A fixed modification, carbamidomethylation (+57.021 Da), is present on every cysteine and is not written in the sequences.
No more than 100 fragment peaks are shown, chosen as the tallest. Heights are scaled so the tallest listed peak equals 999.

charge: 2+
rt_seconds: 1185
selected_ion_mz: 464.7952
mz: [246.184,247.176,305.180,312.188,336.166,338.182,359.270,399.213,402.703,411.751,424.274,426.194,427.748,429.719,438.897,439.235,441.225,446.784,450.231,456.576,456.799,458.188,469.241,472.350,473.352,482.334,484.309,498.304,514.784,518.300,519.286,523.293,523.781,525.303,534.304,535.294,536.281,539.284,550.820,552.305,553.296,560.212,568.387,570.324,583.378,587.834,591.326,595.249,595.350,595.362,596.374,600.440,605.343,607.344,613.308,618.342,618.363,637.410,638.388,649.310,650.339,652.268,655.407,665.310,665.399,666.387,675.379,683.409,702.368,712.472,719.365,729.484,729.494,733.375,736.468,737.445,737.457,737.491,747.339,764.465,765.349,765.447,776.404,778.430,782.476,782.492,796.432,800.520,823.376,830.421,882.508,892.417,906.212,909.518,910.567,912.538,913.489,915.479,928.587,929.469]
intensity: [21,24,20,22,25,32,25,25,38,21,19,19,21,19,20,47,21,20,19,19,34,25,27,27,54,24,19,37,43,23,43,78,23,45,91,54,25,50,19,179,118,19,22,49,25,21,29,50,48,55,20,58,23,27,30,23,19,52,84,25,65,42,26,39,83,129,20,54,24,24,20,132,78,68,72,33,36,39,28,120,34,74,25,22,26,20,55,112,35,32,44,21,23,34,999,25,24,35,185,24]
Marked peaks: 246.184 is y2; 359.270 is y3; 472.350 is y4; 600.440 is y5; 729.484 is y6; 800.520 is y7; 570.324 is b5; 683.409 is b6; 782.476 is b7; 712.472 is y6-NH3; 439.235 is b4-H2O; 552.305 is b5-H2O; 553.296 is b5-NH3; 665.399 is b6-H2O; 666.387 is b6-NH3; 764.465 is b7-H2O; 765.447 is b7-NH3; 928.587 is precursor; 484.309 is internal EKLI
Peptide call: QAEKLIVK (very strong, 99%)
Chemical formula: C42H77N11O12
Mass error: +0.6 ppm
Explained intensity: 29%
Backbone bonds with an ion: 7 of 7
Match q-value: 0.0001
Protein: T9SS C-terminal target domain-containing protein (D1632_13800, A0A3M7L7E8)
Protein's organism: Chryseobacterium nematophagum
Observed mass: 927.576 Da
Residues whose order the peaks leave open: none

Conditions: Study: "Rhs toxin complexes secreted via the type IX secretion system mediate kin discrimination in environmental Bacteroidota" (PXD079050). The biological source of the sample is Chryseobacterium nematophagum. The digest was prepared with trypsin. The measurements were made on timsTOF HT.